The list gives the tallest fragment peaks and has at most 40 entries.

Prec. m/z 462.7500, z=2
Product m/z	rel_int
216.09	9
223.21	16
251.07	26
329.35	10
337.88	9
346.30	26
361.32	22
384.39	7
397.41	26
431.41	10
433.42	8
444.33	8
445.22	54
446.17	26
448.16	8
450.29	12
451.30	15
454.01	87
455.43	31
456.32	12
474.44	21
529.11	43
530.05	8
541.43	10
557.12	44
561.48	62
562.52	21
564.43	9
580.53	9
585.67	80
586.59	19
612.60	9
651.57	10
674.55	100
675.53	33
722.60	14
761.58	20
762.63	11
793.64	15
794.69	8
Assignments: 361.32 y2 | 474.44 y3 | 561.48 y4 | 674.55 y5 | 337.88 y5++ | 761.58 y6 | 451.30 b4 | 564.43 b5 | 346.30 b3-H2O | 433.42 b4-H2O | 223.21 a2 | 454.01 p-H2O++ | 562.52 y4 isotope | 675.53 y5 isotope | 762.63 y6 isotope
Peptide candidates:
1. YSLSLWR, confident, 99%
Modifications: none
Chemical formula: C44H65N11O11
Calculated monoisotopic mass: 923.4865 Da
Share of listed intensity explained: 48%
Bonds covered: 5 of 6
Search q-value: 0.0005
Neutral mass: 923.485 Da
Order not shown by the fragments: W6-R7

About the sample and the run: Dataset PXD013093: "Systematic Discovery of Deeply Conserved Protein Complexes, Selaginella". The sample is from Selaginella moellendorffii. Experimental condition: run type: fraction series; material: green tissue; extract: native protein extract, size exclusion chromatography; fraction: SEC fraction 23. Digested with trypsin. Recorded on Orbitrap Fusion Lumos. Fragment masses are of low resolution, good to about 0.5 m/z.